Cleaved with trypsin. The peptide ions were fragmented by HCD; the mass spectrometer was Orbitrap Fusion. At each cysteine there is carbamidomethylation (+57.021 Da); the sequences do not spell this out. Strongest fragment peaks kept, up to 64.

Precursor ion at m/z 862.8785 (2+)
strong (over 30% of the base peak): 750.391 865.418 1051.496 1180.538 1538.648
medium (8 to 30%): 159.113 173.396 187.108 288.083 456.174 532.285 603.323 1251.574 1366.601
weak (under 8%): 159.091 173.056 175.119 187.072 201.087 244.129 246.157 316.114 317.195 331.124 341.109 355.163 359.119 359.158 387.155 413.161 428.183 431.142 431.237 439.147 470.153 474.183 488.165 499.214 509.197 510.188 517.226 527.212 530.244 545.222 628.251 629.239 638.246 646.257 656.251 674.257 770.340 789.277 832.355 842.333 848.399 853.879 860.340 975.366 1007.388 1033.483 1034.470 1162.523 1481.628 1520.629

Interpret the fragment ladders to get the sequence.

The neutral mass is 1723.742 Da for the 2+ precursor at m/z 862.8785.

y ions read from the C-terminal end; the starting point is water plus a proton (19.018):
y1 175.119: +156.101 = R
y2 246.157: +71.038 = A
y3 317.195: +71.038 = A
y4 431.237: +114.042 = N
y5 532.285: +101.048 = T
y6 603.323: +71.038 = A
y7 750.391: +147.068 = F
y8 865.418: +115.027 = D
y9 1051.496: +186.078 = W
y10 1180.538: +129.042 = E
y11 1251.574: +71.036 = A
y12 1366.601: +115.027 = D
y13 1481.628: +115.027 = D
y14 1538.648: +57.020 = G
Subtract the last y ion from the whole peptide (MH+): 186.10 = tentatively S + V, order unknown

b series, read from the N-terminus, starting from a proton (1.007):
b2 187.108: +186.101 = tentatively S + V, order unknown
b3 244.129: +57.021 = G
b4 359.158: +115.029 = D
b5 474.183: +115.025 = D
b6 545.222: +71.039 = A
b7 674.257: +129.035 = E
b8 860.340: +186.083 = W
b9 975.366: +115.026 = D

Sequence with mass gaps: [gap 186.101]GDDAEWDFATNAAR.

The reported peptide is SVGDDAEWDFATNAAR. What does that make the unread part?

Gap 186.101 -> SV (186.100)
Total: 1723.744 Da calculated, 1723.742 Da from the precursor.

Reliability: 0.99
Peak assignments:
| m/z | ion |
|---|---|
| 159.091 | immonium W |
| 159.113 | a(2) |
| 173.056 | internal GD |
| 175.119 | y(1) |
| 187.072 | internal DA |
| 187.108 | b(2) |
| 201.087 | internal AE |
| 244.129 | b(3) |
| 246.157 | y(2) |
| 288.083 | internal GDD |
| 316.114 | internal DAE |
| 317.195 | y(3) |
| 359.119 | internal GDDA |
| 359.158 | b(4) |
| 431.142 | internal DDAE |
| 431.237 | y(4) |
| 456.174 | b(5)-H2O |
| 474.183 | b(5) |
| 517.226 | a(6) |
| 527.212 | b(6)-H2O |
| 532.285 | y(5) |
| 545.222 | b(6) |
| 603.323 | y(6) |
| 656.251 | b(7)-H2O |
| 674.257 | b(7) |
| 750.391 | y(7) |
| 842.333 | b(8)-H2O |
| 848.399 | y(8)-NH3 |
| 853.879 | parent-H2O++ |
| 860.340 | b(8) |
| 865.418 | y(8) |
| 975.366 | b(9) |
| 1033.483 | y(9)-H2O |
| 1034.470 | y(9)-NH3 |
| 1051.496 | y(9) |
| 1162.523 | y(10)-H2O |
| 1180.538 | y(10) |
| 1251.574 | y(11) |
| 1366.601 | y(12) |
| 1481.628 | y(13) |
| 1520.629 | y(14)-H2O |
| 1538.648 | y(14) |